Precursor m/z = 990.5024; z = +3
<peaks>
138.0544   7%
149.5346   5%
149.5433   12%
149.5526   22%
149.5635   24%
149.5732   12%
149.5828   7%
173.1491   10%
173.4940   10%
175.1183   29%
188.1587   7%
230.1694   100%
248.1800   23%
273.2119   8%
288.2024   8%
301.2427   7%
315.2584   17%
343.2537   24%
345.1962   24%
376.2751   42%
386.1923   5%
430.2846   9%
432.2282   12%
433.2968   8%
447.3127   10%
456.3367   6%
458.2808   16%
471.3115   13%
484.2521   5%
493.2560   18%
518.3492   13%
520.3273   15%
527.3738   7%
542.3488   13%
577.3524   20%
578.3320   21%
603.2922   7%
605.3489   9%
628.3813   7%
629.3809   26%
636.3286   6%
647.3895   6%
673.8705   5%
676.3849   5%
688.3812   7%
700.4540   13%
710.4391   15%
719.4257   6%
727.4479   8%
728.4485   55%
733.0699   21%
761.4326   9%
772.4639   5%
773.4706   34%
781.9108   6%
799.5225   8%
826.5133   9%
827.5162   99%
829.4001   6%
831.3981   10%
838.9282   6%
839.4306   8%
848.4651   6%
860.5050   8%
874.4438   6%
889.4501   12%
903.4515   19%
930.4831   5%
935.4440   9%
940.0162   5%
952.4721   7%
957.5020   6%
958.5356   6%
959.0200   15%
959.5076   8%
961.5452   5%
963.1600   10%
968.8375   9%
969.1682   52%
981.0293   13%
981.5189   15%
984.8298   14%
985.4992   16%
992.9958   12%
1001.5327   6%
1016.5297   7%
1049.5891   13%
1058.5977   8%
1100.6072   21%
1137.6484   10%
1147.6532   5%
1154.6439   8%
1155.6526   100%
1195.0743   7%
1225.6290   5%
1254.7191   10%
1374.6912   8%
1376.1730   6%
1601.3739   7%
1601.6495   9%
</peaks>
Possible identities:
#1 (tmt)-DIFAM(ox)DDK(tmt)SENEPIENEAAK(tmt) (confidence 99%)
Calculated monoisotopic mass: 2968.4944 Da
Precursor mass error: -3.0 ppm
Matched intensity: 28%
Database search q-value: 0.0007
Precursor neutral mass: 2968.485 Da
Order not fixed by the main ion series: M5-D6, K8-E12, P13-E15
Fragment matches: {"tag ion": 230.17, "b1": 345.20, "y1": 376.28, "a2": 430.28, "y2": 447.31, "b2": 458.28, "y3": 518.35, "a3": 577.35, "b3": 605.35, "y4-H2O": 629.38, "y4": 647.39, "b4": 676.38, "y5": 761.43, "b6-CH4SO": 874.44, "b12^2+": 935.44, "y13^2+": 959.02, "precursor-CH4SO^3+": 969.17, "precursor-NH3^3+": 984.83, "y14^2+": 1016.53, "y8": 1100.61}

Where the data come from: The sample originates from Sus scrofa domesticus. Conditions of this sample: strain: Large White; material: myocardial tissue. The sample was digested using trypsin. Mass spectrometer Orbitrap Fusion, fragmentation HCD.